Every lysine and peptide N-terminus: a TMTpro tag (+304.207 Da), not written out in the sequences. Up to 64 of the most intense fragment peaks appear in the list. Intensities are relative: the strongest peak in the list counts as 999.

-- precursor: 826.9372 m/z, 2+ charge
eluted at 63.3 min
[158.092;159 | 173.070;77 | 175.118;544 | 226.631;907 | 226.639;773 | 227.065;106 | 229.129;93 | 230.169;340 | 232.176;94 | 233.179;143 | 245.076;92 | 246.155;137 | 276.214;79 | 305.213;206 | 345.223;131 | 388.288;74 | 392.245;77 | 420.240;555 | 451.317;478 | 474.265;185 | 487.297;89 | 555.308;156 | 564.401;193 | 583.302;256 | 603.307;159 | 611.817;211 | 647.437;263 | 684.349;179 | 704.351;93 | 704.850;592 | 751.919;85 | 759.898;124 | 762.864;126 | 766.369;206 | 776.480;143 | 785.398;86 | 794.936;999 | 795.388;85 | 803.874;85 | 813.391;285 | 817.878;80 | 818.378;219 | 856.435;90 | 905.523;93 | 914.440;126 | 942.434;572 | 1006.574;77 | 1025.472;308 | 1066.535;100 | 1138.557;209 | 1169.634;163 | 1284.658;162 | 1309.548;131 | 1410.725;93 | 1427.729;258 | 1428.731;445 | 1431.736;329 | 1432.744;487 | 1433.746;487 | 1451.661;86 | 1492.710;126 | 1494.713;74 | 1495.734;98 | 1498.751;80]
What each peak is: 451.317 y1; 564.401 y2; 420.240 b1; 583.302 b2; 684.349 b3; 813.391 b4; 942.434 b5; 647.437 y3-CH4SO; 776.480 y4-CH4SO; 905.523 y5-CH4SO; 1006.574 y6-CH4SO; 1169.634 y7-CH4SO; 795.388 b4-H2O; 1025.472 b6-CH4SO; 1138.557 b7-CH4SO; 392.245 a1; 555.308 a2; 785.398 a4; 914.440 a5; 794.936 parent-CH4SO++; 305.213 intact tag
Best candidate: DYTEEM(+15.99)LK, confident
Modifications: oxidation on M6
Chemical formula: C60[13C]14H119N11[15N]4O24S
Theoretical neutral mass: 1651.8624 Da
Mass error: -1.6 ppm
Bond coverage: 7 of 7
Neutral mass: 1651.860 Da

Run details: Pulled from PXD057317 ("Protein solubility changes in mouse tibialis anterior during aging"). Taxonomy: Mus musculus. Conditions of this sample: material: tibialis anterior muscle; fraction: 54. Proteins were digested with trypsin. Spectra from Orbitrap Exploris 480, fragmentation method HCD.